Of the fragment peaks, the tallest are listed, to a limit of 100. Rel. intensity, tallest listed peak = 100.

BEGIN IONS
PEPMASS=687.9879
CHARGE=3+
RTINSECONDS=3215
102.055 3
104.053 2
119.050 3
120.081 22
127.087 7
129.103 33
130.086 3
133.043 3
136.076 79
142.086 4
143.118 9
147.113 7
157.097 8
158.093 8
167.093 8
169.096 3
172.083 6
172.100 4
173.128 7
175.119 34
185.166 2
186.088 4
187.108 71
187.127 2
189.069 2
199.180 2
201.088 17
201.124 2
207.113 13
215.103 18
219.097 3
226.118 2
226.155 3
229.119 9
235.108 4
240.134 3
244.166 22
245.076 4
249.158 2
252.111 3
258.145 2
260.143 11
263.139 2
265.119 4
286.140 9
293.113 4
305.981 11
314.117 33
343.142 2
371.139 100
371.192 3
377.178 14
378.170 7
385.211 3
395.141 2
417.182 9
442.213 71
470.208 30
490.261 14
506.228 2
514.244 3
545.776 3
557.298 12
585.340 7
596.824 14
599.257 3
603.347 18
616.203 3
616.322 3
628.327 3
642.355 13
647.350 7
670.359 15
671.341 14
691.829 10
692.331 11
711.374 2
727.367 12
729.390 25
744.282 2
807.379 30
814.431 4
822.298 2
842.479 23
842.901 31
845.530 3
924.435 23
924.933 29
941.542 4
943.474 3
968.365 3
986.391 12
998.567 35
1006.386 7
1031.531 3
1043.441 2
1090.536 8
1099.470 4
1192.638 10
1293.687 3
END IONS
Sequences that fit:
1. DVYAC(+57.02)C(+57.02)TH(+57.02)GVLSGPAIER (confidence 0.90)
Modified residues: carbamidomethylation on C5, carbamidomethylation on C6 and carbamidomethylation on H8; Formula: C86H136N26O29S2; Monoisotopic mass: 2060.9408 Da; Precursor mass error: +0.5 ppm; Matched intensity: 42%; Backbone bonds with an ion: 13 of 17; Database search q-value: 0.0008; Measured neutral mass: 2060.942 Da; Order taken from the database: D1-V2, P14-E17
Fragment annotation:
| m/z | ion |
|---|---|
| 102.055 | E immonium |
| 133.043 | C(cam) immonium |
| 136.076 | Y immonium |
| 158.093 | y(1)-17 |
| 175.119 | y(1) |
| 187.108 | a(2) |
| 215.103 | b(2) |
| 226.118 | internal GPA |
| 240.134 | internal LSG-18 |
| 258.145 | internal LSG |
| 378.170 | b(3) |
| 395.141 | internal YAC(+57.02) |
| 585.340 | y(5) |
| 596.824 | y(11)(2+) |
| 642.355 | y(6) |
| 647.350 | y(12)(2+) |
| 711.374 | y(7)-18 |
| 727.367 | y(13)(2+) |
| 729.390 | y(7) |
| 807.379 | y(14)(2+) |
| 842.479 | y(8) |
| 842.901 | y(15)(2+) |
| 924.435 | y(16)(2+) |
| 924.933 | y(16)(2+) isotope |
| 941.542 | y(9) |
| 998.567 | y(10) |
| 1192.638 | y(11) |
| 1293.687 | y(12) |

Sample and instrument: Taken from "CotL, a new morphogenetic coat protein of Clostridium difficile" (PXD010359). Organism(s): Clostridioides difficile 630. Proteolysis was carried out with trypsin. Mass spectrometer Q Exactive HF, fragmentation HCD.